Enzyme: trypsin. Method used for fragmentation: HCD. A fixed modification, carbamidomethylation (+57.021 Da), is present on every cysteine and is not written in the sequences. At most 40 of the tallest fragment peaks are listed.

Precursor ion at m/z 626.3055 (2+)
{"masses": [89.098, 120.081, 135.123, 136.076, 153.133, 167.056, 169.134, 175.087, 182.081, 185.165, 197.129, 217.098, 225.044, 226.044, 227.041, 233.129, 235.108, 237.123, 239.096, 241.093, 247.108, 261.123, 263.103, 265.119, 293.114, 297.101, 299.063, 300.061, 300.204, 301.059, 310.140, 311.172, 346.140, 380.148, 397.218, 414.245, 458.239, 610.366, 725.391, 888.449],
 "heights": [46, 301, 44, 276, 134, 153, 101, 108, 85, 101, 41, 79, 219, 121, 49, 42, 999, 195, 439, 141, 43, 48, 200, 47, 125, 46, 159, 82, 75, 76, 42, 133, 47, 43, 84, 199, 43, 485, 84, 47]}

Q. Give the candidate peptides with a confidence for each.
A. DFTYDPVNFK[+6.0201]
Estimated confidence: secure, 99%

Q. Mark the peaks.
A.
153.133	y1 +K[+6.0201]
300.204	y2 +F
414.245	y3 +N
610.366	y5 +PV
725.391	y6 +D
888.449	y7 +Y
263.103	b2 +DF
135.123	y1-H2O
397.218	y3-NH3
346.140	b3-H2O
235.108	a2
169.134	PV-CO internal
197.129	PV internal
237.123	TY-CO internal
247.108	TY-H2O internal
265.119	TY internal
311.172	PVN internal
380.148	TYD internal
458.239	PVNF internal
120.081	immonium F
136.076	immonium Y

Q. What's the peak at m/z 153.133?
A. The ion y1 accounts for m/z 153.133: the last residue (K), charge 1+.

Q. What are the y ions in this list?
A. y1, y2, y3, y5, y6 and y7.

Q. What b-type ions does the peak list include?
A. b2.

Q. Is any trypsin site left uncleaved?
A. Zero missed sites.